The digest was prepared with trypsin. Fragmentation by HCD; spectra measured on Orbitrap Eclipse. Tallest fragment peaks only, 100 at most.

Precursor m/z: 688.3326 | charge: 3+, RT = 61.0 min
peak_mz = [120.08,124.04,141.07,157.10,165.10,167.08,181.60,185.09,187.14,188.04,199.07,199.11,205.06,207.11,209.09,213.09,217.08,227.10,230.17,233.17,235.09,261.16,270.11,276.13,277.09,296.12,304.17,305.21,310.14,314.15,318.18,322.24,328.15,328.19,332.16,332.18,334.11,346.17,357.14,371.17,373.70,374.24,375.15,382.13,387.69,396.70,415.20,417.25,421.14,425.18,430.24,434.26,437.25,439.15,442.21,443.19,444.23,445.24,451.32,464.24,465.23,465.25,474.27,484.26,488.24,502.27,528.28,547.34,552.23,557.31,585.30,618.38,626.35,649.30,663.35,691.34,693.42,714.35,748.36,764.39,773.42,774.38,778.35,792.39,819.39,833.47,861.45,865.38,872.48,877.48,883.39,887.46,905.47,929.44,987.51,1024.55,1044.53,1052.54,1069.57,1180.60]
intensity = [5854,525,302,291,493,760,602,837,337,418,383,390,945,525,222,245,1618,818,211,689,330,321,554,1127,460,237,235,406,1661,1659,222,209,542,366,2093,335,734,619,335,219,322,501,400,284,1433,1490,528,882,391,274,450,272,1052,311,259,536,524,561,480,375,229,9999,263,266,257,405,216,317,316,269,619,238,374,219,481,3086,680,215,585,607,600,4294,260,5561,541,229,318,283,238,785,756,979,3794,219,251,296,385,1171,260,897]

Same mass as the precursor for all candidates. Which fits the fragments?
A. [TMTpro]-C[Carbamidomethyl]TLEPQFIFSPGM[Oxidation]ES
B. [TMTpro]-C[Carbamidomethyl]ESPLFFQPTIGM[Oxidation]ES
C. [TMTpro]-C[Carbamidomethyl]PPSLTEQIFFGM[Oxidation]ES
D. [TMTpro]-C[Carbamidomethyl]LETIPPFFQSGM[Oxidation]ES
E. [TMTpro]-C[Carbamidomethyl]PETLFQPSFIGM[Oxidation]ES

Candidate E. Series b and y, matched ions: 7 for A, 5 for B, 4 for C, 4 for D and 11 for E.

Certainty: 99%
Ion assignments: 120.08 -> Imm-F; 157.10 -> int PS-28; 167.08 -> int PS-18; 185.09 -> int PS; 199.11 -> int PE-28; 205.06 -> int GM[Oxidation]; 209.09 -> int PE-18; 217.08 -> y2-18; 227.10 -> int PE; 233.17 -> int LF-28; 235.09 -> y2; 261.16 -> int LF; 276.13 -> int FQ; 277.09 -> int M[Oxidation]E; 305.21 -> cleaved tag; 310.14 -> int PET-18; 314.15 -> int PSF-18; 318.18 -> int FIG; 328.15 -> int PET; 332.16 -> int PSF; 334.11 -> int GM[Oxidation]E; 375.15 -> y4-64; 382.13 -> y3; 421.14 -> y4-18; 437.25 -> a1; 439.15 -> y4; 445.24 -> int PSFI; 465.25 -> b1; 488.24 -> y5-64; 502.27 -> int PSFIG; 552.23 -> y5; 649.30 -> int PSFIGM[Oxidation]; 663.35 -> a3; 691.34 -> b3; 764.39 -> a4; 774.38 -> b4-18; 792.39 -> b4; 819.39 -> y8-64; 865.38 -> y8-18; 877.48 -> a5; 883.39 -> y8; 887.46 -> b5-18; 905.47 -> b5; 1024.55 -> a6; 1052.54 -> b6; 1180.60 -> b7